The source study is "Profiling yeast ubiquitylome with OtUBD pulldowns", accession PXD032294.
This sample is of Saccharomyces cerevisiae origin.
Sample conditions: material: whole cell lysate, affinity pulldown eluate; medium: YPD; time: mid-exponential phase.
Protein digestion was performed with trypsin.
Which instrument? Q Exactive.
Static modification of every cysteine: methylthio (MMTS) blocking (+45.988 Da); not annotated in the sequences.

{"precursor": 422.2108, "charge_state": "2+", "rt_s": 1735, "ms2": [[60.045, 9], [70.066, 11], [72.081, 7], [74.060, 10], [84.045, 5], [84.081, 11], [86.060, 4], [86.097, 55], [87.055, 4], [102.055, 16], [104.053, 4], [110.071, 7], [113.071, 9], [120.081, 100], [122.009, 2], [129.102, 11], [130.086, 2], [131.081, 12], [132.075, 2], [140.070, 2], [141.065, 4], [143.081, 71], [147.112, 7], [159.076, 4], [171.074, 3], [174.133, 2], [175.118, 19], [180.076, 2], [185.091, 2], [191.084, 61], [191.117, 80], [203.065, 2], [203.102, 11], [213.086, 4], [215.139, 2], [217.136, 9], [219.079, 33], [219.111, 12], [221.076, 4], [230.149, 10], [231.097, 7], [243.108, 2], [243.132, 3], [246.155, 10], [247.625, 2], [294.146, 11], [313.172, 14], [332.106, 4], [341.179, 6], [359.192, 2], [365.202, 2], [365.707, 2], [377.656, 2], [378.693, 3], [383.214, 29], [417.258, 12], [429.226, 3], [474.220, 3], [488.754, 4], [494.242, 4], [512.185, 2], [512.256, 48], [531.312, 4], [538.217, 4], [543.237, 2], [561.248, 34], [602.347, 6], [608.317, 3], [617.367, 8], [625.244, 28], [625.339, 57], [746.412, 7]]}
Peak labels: y1+ +R 175.12, y2+ +A 246.16, y3+ +H 383.21, y4+ +E 512.26, y5+ +I 625.34, y5++ 313.17, y6++ +M 378.69, b2+ +SM 219.08, y3-H2O+ 365.20, y4-H2O+ 494.24, y4-H2O++ 247.63, y5-NH3+ 608.32, a1+ 60.05, a2+ 191.08, E-H2O immonium 84.05, L/I immonium 86.10, E immonium 102.06, M immonium 104.05, H immonium 110.07
First choice: SMIEHAR
Confidence: 99%
Runners-up: none in contention
Mods: none
Elemental formula: C34H58N12O11S
Theoretical neutral mass: 842.4069 Da
Error: +0.2 ppm
Intensity explained: 40%
Cleavages seen: 6 of 6
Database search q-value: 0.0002
Taxon: Saccharomyces cerevisiae
Residues the ladder does not order: none